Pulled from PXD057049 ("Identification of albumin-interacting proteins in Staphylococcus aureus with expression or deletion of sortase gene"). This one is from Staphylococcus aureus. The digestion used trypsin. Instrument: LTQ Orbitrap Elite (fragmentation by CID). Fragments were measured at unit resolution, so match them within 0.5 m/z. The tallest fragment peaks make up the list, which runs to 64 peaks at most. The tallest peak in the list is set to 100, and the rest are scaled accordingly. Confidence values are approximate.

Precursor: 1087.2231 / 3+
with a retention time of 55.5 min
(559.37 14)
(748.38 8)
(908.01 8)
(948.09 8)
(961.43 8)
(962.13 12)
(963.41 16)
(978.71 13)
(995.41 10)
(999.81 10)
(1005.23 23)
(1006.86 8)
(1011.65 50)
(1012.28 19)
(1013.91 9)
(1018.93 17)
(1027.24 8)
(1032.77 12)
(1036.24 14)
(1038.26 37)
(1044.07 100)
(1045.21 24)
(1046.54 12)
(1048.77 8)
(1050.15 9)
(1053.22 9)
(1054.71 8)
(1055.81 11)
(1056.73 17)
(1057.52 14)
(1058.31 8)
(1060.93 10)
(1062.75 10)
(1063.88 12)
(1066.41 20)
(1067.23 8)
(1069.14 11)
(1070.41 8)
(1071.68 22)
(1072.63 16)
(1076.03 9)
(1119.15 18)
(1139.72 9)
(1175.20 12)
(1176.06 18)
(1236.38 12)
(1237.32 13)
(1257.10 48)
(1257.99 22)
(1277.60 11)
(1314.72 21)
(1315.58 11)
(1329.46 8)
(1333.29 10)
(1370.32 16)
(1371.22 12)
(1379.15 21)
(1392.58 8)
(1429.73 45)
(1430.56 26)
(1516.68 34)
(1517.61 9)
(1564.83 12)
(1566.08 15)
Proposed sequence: MPC[+71.0371]TEDYLSLILNRLC[+57.0215]VLHEKTPVSEK - speculative
Peak annotations: y5 = 559.37, y9 = 1054.71, y16^2 = 962.13, y17^2 = 1018.93, y20^2 = 1175.20, y21^2 = 1257.10, y23^2 = 1379.15, y24^2 = 1429.73, y25^2 = 1516.68, y25^3 = 1011.65, b6 = 748.38, b17-H2O^2 = 1038.26, b13 or y26^2 = 1564.83